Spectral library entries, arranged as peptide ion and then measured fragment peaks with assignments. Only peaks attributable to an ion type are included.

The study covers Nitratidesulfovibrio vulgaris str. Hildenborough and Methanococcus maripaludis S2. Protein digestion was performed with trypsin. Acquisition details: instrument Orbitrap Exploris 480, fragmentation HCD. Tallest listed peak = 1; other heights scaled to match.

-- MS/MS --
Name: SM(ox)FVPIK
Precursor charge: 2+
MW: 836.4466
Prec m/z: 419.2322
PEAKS
104.053: I = 0.24 (immonium M)
120.081: I = 0.21 (immonium F)
129.102: I = 0.29 (y_1-H2O)
130.087: I = 0.19 (y_1-NH3)
147.113: I = 0.39 (y_1)
171.077: I = 0.22 (b_2-CH4SO)
235.075: I = 0.30 (b_2)
260.197: I = 0.08 (y_2)
318.146: I = 0.05 (b_3-CH4SO)
339.239: I = 0.03 (y_3-H2O)
343.716: I = 0.12 (y_6-CH4SO^2+)
357.250: I = 1.00 (y_3)
364.134: I = 0.02 (b_3-H2O)
375.715: I = 0.05 (y_6^2+)
382.143: I = 0.20 (b_3)
387.232: I = 0.30 (prec-CH4SO^2+)
394.181: I = 0.04 (int. M(ox)FV)
417.211: I = 0.08 (b_4-CH4SO)
453.217: I = 0.06 (a_4)
456.318: I = 0.16 (y_4)
481.211: I = 0.07 (b_4)
514.270: I = 0.04 (b_5-CH4SO)
578.271: I = 0.02 (b_5)
603.388: I = 0.47 (y_5)
627.354: I = 0.02 (b_6-CH4SO)
686.424: I = 0.03 (y_6-CH4SO)
750.424: I = 0.05 (y_6)
Est. probability: 99%

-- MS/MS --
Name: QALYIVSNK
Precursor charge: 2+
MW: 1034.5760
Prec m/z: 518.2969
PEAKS
101.071: I = 0.10 (a_1)
129.102: I = 1.00 (y_1-H2O)
130.087: I = 0.28 (y_1-NH3)
136.076: I = 0.66 (immonium Y)
147.113: I = 0.59 (y_1)
172.108: I = 0.14 (a_2)
182.093: I = 0.15 (b_2-H2O)
200.103: I = 0.17 (b_2)
244.131: I = 0.10 (y_2-NH3)
261.157: I = 0.14 (y_2)
272.164: I = 0.09 (y_5-NH3^2+)
295.177: I = 0.07 (b_3-H2O)
296.163: I = 0.08 (b_3-NH3)
313.190: I = 0.10 (b_3)
348.189: I = 0.42 (y_3)
447.256: I = 0.48 (y_4)
458.236: I = 0.09 (b_4-H2O)
509.294: I = 0.62 (prec-H2O^2+)
560.342: I = 0.49 (y_5)
571.328: I = 0.17 (b_5-H2O)
670.392: I = 0.09 (b_6-H2O)
723.404: I = 0.40 (y_6)
836.487: I = 0.27 (y_7)
Est. probability: 99%